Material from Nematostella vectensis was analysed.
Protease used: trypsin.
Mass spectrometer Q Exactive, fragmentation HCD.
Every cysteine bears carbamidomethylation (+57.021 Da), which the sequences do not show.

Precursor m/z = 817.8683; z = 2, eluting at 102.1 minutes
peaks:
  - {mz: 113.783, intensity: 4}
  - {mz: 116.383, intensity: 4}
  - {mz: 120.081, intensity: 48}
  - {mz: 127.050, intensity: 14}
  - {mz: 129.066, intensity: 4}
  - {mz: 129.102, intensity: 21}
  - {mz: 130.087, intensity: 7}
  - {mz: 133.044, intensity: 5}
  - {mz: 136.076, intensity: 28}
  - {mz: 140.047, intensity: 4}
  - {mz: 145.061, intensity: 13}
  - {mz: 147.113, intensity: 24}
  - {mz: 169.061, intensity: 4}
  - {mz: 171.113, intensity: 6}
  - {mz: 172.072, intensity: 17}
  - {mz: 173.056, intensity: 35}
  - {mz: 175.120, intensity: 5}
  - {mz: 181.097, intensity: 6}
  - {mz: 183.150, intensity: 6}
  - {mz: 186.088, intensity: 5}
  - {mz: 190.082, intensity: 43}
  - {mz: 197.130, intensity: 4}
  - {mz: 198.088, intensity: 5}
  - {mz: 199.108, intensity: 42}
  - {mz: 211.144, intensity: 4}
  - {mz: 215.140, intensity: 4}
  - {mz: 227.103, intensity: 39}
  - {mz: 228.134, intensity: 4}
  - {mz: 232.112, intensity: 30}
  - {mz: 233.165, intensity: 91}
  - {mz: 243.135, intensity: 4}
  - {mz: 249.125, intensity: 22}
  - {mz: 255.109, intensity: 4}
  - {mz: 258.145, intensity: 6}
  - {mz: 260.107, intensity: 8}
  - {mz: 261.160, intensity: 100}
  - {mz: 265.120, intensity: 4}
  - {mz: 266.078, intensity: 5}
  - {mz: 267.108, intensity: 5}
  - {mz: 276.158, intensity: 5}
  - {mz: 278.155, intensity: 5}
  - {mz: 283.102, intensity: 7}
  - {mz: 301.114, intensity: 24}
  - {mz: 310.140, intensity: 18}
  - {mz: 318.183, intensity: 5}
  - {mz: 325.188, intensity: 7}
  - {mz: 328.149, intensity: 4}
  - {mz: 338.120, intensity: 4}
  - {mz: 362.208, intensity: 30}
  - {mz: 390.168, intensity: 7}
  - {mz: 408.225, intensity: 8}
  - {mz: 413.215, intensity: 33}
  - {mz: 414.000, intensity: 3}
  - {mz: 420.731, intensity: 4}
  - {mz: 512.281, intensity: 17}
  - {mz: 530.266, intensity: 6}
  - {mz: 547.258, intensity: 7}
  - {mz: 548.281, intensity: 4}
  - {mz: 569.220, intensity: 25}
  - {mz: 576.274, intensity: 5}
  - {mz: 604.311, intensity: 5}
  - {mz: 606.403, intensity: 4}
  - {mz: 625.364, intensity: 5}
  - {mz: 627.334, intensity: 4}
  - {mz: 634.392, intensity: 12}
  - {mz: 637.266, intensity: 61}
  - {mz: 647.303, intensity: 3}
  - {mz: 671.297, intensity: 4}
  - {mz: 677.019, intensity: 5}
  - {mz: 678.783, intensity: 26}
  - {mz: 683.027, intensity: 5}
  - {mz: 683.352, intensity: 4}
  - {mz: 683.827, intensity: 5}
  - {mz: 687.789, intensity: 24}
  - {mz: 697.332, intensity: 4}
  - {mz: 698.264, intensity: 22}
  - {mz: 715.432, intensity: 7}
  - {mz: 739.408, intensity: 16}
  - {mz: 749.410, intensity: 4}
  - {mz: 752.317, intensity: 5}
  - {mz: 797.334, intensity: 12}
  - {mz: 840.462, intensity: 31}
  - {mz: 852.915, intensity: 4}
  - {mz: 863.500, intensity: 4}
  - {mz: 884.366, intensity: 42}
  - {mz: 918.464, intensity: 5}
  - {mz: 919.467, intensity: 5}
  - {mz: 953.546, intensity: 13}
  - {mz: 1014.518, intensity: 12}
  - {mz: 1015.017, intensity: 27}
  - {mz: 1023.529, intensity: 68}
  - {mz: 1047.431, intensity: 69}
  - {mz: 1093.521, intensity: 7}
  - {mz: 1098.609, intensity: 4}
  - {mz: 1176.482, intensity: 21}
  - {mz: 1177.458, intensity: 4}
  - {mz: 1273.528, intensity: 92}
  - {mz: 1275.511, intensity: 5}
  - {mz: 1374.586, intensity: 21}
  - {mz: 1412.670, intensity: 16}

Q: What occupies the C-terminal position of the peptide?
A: Lysine, K.

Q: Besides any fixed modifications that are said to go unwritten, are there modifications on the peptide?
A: No, none.

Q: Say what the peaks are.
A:
- y(1) +K, 147.113
- y(2) +M, 278.155
- y(4) +CM, 569.220
- y(5) +E, 698.264
- y(6) +V, 797.334
- y(7) +S, 884.366
- y(8) +Y, 1047.431
- y(9) +E, 1176.482
- y(10) +P, 1273.528
- y(10)(2+), 637.266
- y(11) +T, 1374.586
- y(11)(2+), 687.789
- b(2) +IF, 261.160
- b(3) +T, 362.208
- y(1)-18, 129.102
- y(1)-17, 130.087
- y(6)-18(2+), 390.168
- y(11)-18(2+), 678.783
- y(12)-18(2+), 752.317
- b(8)-18, 919.467
- a(2), 233.165
- int TP-28, 171.113
- int TP-18, 181.097
- int TP, 199.108
- int PE, 227.103
- int FT, 249.125
- int TPE-18, 310.140
- int TPE, 328.149
- F immonium, 120.081
- C(cam) immonium, 133.044
- Y immonium, 136.076

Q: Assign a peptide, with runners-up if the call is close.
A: IFTPEYSVECMMK
Estimated probability: 99%
Other contenders: nothing close

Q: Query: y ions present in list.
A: y1, y2, y4, y5, y6, y7, y8, y9, y10 and y11.